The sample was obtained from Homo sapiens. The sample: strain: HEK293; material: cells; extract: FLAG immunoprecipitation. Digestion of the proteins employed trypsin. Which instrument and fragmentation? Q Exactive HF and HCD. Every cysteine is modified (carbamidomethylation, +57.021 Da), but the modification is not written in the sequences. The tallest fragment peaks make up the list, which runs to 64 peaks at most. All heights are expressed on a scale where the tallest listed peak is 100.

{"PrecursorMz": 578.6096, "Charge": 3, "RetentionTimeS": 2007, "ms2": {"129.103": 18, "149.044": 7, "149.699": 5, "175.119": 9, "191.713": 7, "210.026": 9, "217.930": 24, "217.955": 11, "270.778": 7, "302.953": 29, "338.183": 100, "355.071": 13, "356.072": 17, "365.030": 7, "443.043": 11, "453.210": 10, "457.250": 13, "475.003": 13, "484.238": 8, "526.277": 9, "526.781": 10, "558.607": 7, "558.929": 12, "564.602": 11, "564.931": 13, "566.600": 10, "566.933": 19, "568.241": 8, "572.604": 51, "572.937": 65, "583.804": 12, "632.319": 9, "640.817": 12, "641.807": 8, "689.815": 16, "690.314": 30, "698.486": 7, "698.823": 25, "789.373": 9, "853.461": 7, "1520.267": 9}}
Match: RAFGSGYRRDDDYR
Chance of being right: 90%
Other possibilities: none close
Modifications: none
Monoisotopic mass: 1732.8030 Da
Mass error: +2.3 ppm
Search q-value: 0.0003
Source protein: Eukaryotic translation initiation factor 4B (EIF4B, P23588)
Protein's organism: Homo sapiens
Neutral mass: 1732.807 Da
Peak annotations: 175.119 is y1, 338.183 is y2, 453.210 is y3, 526.277 is b9^2, 526.781 is b9^2+i, 568.241 is y4, 572.604 is precursor-H2O^3, 572.937 is precursor-NH3^3, 583.804 is b10^2, 689.815 is b12-H2O^2, 690.314 is b12-NH3^2, 698.823 is b12^2, 789.373 is y13^2